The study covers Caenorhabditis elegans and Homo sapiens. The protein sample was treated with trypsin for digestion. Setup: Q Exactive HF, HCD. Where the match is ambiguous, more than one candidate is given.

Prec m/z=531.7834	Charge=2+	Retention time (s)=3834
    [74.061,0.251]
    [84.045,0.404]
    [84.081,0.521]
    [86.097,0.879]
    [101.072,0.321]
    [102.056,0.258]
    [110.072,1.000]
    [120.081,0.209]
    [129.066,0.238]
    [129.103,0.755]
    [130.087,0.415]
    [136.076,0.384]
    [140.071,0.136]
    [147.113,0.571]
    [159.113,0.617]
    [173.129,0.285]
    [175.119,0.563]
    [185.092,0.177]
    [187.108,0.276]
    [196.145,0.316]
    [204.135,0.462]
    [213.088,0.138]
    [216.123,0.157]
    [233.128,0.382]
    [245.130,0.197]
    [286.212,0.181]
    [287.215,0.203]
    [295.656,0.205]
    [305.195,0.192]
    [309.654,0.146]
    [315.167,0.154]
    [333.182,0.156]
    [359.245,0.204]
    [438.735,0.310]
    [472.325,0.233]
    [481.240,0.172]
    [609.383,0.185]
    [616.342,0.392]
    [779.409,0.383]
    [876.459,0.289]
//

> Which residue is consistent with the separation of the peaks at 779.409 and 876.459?
Spacing 97.050 -> proline (P), residue mass 97.053.

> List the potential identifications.
SVPYEQAIR, probability 0.99

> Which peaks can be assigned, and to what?
| m/z | ion |
|---|---|
| 86.097 | immonium L/I |
| 159.113 | a2 |
| 175.119 | y1 |
| 84.045 | immonium E-H2O |
| 616.342 | y5 |
| 136.076 | immonium Y |
| 779.409 | y6 |
| 101.072 | immonium Q |
| 438.735 | y7 2+ |
| 876.459 | y7 |
| 187.108 | b2 |
| 102.056 | immonium E |
| 359.245 | y3 |

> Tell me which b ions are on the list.
b2.

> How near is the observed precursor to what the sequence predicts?
The deviation from the calculated m/z of 531.7826 is +1.6 ppm.

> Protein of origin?
KRR1 small subunit processome component (krr-1, O16311, Caenorhabditis elegans), residues 131 to 139.

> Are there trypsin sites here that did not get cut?
Missed sites: 0.